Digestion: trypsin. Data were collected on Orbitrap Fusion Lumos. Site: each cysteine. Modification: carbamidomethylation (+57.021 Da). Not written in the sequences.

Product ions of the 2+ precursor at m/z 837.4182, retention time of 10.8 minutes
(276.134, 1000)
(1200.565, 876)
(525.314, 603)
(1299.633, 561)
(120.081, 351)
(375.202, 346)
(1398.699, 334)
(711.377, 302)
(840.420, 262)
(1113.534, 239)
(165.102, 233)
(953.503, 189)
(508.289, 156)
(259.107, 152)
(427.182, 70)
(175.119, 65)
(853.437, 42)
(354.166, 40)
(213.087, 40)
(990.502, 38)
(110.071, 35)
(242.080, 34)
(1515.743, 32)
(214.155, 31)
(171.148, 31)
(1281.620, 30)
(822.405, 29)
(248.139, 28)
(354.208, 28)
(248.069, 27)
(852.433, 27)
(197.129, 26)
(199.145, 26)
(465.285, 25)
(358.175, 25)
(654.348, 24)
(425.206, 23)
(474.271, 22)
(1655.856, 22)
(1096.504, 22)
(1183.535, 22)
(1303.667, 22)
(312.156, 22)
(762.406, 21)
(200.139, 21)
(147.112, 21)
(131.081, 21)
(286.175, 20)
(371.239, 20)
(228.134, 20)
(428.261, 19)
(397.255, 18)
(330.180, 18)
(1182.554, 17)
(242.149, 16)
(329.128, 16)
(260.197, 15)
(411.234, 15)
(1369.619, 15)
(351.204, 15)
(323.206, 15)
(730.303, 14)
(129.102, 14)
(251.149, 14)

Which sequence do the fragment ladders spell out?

Precursor (2+) at m/z 837.4182: neutral mass 1672.822 Da.

y ladder, read from the C-terminal end, beginning with water plus a proton (19.018):
y1 175.119: +156.101 = R
y3 371.239: +196.120 = a gap that could be P + V
y4 428.261: +57.022 = G
y5 525.314: +97.053 = P
y(n) 711.377: +186.063 = a gap that could be W, or A + D, or E + G
y(n) 840.420: +129.043 = E
y(n) 953.503: +113.083 = L/I
y(n) 1113.534: +160.031 = C(+57.02)
y(n) 1200.565: +87.031 = S
y(n) 1299.633: +99.068 = V
y(n) 1398.699: +99.066 = V
MH+ exceeds the last y ion by 275.13, corresponding to a gap that could be F + Q, or K + M(+15.99)

b ions read from the N-terminal end; the starting point is a proton (1.007):
b2 276.134: +275.127 = a gap that could be F + Q, or K + M(+15.99)
b3 375.202: +99.068 = V
b4 474.271: +99.069 = V

The steps fix [275.127 Da]VVSCLE[186.063 Da]PG[196.120 Da]R, where a mass stands for residues that they leave open. L = Leu or Ile.

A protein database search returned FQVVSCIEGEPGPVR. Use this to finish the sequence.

FQ weighs 275.127, for the gap of 275.127.
GE weighs 186.064, for the gap of 186.063.
PV weighs 196.121, for the gap of 196.120.
Peptide mass: 1672.824 Da (calculated).

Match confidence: 0.99
Interpreted peaks:
175.119,y1
371.239,y3
428.261,y4
525.314,y5
711.377,y7
840.420,y8
953.503,y9
1113.534,y10
1200.565,y11
1299.633,y12
1398.699,y13
276.134,b2
375.202,b3
474.271,b4
411.234,y4-NH3
508.289,y5-NH3
822.405,y8-H2O
1096.504,y10-NH3
1182.554,y11-H2O
1183.535,y11-NH3
1281.620,y12-H2O
259.107,b2-NH3
358.175,b3-NH3
248.139,a2
171.148,int. VV-CO
197.129,int. PV
199.145,int. VV
200.139,int. QV-CO
228.134,int. QV
248.069,int. SC
286.175,int. VVS
351.204,int. PGPV
120.081,Imm-F